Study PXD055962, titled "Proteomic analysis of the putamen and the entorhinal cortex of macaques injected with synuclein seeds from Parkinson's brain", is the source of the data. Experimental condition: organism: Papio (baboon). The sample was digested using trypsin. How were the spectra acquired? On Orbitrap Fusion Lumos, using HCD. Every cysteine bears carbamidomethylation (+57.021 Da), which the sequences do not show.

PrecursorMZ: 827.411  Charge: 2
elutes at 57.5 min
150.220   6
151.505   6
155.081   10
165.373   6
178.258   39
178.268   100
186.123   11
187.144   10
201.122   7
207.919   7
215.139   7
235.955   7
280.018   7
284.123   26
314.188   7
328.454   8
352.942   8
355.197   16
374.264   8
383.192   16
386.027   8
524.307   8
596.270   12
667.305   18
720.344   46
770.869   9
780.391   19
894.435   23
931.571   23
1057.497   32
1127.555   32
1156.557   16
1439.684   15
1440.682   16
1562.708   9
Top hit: LTPGEVYNLATCSTK (99%)
Formula: C71H116N18O25S
Calculated monoisotopic mass: 1652.8080 Da
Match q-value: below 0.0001
Residues the ladder does not order: P3-E5, T11-K15
Peak assignments: y_13^2 720.344 | y_9 1057.497 | internal PGE 284.123 | y_8 894.435 | y_7 780.391 | y_6 667.305 | internal PGEV 383.192 | y_13 M+1 1440.682 | y_10 1156.557 | y_13 1439.684 | y_5 596.270 | a_2 187.144 | y_14^2 770.869 | b_2 215.139